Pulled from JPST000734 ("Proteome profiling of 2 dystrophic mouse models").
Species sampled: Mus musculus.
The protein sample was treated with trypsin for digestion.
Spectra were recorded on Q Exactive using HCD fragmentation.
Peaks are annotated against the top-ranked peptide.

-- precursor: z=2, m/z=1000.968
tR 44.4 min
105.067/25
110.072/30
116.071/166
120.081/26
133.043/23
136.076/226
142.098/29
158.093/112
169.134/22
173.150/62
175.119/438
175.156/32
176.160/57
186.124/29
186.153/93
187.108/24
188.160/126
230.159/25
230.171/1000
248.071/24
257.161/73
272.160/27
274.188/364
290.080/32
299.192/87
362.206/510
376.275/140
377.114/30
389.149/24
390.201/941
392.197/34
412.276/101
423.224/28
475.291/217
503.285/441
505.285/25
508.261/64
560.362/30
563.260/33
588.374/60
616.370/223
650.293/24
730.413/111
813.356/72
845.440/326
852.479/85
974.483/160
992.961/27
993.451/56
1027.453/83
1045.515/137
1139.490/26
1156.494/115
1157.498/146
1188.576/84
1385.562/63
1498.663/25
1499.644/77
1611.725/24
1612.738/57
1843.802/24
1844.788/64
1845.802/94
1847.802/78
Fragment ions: y1 (175.119), y2 (274.188), y4 (563.260), y5 (650.293), y6 (813.356), y8 (1027.453), y9 (1156.494), y11 (1385.562), y13 (1611.725), b1 (390.201), b2 (503.285), b3 (616.370), b4 (730.413), b5 (845.440), b6 (974.483), b7 (1045.515), b8 (1188.576), y1-NH3 (158.093), y2-NH3 (257.161), a1 (362.206), a2 (475.291), a3 (588.374), internal SC(cam) (248.071), internal C(cam)E (290.080), internal SC(cam)E (377.114), internal C(cam)EV (389.149), imm(C(cam)) (133.043), imm(Y) (136.076), intact tag (230.171), y9 isotope (1157.498)
Peptide candidates:
1) (tmt)-C(cam)LLNDEAE(me)YSC(cam)EVR 0.90
Modifications: a TMT 6/10/11-plex tag on the N-terminus, carbamidomethylation on C1, methylation on E8 and carbamidomethylation on C11
Monoisotopic mass: 1999.9182 Da
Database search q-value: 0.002
Protein match: Titin (Ttn, A2ASS6)
Location: 14224-14237
Taxon: Mus musculus
Measured neutral mass: 1999.921 Da
Residues the ladder does not order: C11-E12